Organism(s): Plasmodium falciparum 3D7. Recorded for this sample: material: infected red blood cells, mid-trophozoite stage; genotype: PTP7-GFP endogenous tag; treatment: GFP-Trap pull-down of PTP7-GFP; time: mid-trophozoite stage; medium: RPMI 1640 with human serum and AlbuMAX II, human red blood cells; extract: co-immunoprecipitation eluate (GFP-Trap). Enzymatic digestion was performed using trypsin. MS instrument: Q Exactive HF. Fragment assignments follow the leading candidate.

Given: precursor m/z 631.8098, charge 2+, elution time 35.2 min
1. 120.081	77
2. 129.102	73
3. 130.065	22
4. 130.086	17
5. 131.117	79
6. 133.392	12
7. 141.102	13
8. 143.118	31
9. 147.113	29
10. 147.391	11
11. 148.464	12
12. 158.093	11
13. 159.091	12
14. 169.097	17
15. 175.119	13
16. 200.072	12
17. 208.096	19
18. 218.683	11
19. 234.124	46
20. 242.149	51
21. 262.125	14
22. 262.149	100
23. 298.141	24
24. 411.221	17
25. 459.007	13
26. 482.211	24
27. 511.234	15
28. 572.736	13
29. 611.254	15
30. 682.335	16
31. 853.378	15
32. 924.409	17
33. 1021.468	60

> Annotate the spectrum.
{"y1-H2O": 129.10, "y1-NH3": 130.09, "y1": 147.11, "b2": 242.15, "int(PAE)": 298.14, "int(PAEI)": 411.22, "y4": 482.21, "y9^2": 511.23, "y5": 611.25, "y7": 853.38, "y8": 924.41, "y9": 1021.47}

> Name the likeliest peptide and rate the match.
LQPAEIETCMK [99%]

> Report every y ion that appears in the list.
y1, y4, y5, y7, y8 and y9.

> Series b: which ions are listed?
b2.

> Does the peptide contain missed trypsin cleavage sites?
No, none.